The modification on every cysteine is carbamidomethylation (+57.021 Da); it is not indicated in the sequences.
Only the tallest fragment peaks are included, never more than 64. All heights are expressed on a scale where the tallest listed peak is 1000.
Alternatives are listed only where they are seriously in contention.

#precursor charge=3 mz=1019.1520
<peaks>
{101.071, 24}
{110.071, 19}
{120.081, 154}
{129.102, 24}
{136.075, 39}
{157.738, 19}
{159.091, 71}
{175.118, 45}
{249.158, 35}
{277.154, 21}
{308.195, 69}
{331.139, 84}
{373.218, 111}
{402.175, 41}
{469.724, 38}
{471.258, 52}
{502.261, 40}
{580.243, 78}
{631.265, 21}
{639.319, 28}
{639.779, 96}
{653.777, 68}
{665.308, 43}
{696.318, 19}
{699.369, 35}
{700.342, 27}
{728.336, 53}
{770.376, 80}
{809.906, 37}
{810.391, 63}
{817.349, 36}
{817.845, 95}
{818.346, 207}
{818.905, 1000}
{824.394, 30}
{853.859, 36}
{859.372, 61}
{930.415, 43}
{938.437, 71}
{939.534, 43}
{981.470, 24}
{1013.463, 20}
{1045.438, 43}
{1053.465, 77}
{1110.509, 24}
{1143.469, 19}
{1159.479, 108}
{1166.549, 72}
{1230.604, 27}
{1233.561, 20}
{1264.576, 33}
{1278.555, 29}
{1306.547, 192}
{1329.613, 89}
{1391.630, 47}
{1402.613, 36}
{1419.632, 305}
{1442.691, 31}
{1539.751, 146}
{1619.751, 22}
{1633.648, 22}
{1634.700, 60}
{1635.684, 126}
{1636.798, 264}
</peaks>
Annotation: 101.07 is immonium Q, 110.07 is immonium H, 120.08 is immonium F, 136.08 is immonium Y, 175.12 is y1, 249.16 is a2, 277.15 is b2, 308.20 is int LPP, 373.22 is y3, 469.72 is y8 2+, 471.26 is int PPIY, 502.26 is y4, 580.24 is b10 2+, 639.32 is y5, 653.78 is b11 2+, 665.31 is y11 2+, 699.37 is int PPIYLD, 700.34 is a6, 728.34 is b6, 770.38 is y13 2+, 809.91 is y14-H2O 2+, 810.39 is y14-NH3 2+, 818.91 is y14 2+, 824.39 is y7, 859.37 is b7, 930.42 is b8, 938.44 is y8, 1013.46 is precursor-NH3 3+, 1045.44 is b9, 1053.47 is y9, 1159.48 is b10, 1166.55 is y10, 1278.56 is a11, 1306.55 is b11, 1329.61 is y11, 1391.63 is a12, 1402.61 is b12-NH3, 1419.63 is b12, 1442.69 is y12, 1539.75 is y13, 1636.80 is y14
Interpretation: LYQDAHMADNFLPPIYLDNGQHEPTR
Reliability: secure, 99%
Other contenders: none
Modifications: none | Elemental formula: C136H199N37O42S | Precursor error: +1.6 ppm | Explained intensity: 77% | Bonds covered: 19 of 25

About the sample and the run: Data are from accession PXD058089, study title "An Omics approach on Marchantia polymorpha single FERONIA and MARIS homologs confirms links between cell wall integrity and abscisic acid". This one is from Marchantia polymorpha. Protein digestion was performed with trypsin. Fragmentation: HCD; instrument: Q Exactive Plus.